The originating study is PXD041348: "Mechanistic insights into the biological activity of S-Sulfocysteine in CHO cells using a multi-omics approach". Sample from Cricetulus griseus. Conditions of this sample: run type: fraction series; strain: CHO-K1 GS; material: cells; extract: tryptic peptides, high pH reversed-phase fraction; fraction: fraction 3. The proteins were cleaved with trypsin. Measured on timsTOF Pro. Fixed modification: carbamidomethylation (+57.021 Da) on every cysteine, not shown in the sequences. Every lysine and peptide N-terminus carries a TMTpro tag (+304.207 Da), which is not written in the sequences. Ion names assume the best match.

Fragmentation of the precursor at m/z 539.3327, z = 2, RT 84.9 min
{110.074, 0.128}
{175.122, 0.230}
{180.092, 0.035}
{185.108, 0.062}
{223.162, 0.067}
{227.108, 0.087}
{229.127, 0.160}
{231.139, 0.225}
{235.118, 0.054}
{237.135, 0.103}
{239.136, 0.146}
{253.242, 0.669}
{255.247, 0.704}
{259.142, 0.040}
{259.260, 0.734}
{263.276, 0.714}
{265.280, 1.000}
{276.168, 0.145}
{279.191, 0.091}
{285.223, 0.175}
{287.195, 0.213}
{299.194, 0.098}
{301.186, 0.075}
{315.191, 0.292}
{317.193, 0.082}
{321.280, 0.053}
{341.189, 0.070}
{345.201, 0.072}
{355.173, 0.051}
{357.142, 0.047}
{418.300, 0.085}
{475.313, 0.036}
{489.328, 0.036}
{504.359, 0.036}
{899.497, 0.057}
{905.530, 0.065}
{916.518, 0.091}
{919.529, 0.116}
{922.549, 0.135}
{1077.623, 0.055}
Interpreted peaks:
175.12  y1
276.17  y2
418.30  b1
475.31  b2
259.14  y2-NH3
Likeliest peptide: LGLVDTR
How sure: weak
Competing matches: LAAEITR [very weak]; LVVADTR [very weak]
More than one peptide fits the precursor and some of the fragments.
Observed mass: 1076.651 Da